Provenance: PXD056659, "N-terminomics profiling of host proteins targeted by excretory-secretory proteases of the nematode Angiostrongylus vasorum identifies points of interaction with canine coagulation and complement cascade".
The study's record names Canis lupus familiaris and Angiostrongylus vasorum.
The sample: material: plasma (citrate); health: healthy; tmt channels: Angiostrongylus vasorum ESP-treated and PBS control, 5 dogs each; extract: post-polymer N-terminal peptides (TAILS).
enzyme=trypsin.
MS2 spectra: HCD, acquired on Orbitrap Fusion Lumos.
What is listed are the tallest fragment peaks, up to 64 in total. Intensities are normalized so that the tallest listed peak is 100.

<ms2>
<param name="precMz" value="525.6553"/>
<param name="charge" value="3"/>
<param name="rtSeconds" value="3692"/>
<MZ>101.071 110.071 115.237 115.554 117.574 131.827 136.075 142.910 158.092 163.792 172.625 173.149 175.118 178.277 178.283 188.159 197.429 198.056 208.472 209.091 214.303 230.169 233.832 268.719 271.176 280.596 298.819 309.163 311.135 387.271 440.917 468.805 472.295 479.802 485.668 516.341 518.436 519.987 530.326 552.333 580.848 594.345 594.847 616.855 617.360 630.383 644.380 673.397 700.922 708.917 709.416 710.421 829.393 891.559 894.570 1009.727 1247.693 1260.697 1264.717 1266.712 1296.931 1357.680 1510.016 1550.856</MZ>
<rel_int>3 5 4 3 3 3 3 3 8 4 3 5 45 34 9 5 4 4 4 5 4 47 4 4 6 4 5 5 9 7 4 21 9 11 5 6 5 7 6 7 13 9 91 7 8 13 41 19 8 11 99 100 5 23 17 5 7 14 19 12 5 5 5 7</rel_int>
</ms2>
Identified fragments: y1 at 175.118 | y3 at 387.271 | y5 at 617.360 | y7++ at 552.333 | y8++ at 616.855 | b2 at 472.295 | b4++ at 479.802 | b5++ at 530.326 | b6++ at 594.847 | b7++ at 644.380 | b8++ at 700.922 | y1-NH3 at 158.092 | y2-NH3 at 271.176 | intact tag at 230.169
Proposed peptides: {"(+229.16)-LEK(+229.16)ETEVLR": 0.99}
PTMs: a TMT 6/10/11-plex tag on the N-terminus and a TMT 6/10/11-plex tag on K3
Cleavages seen: 7 of 8
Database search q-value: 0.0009
Source protein: Apolipoprotein A-I (APOA1, P02648)
Location: 98-106
Neutral mass: 1573.944 Da
Peptide ends: one end was not made by the enzyme
Stretches of unproven order: K3-E4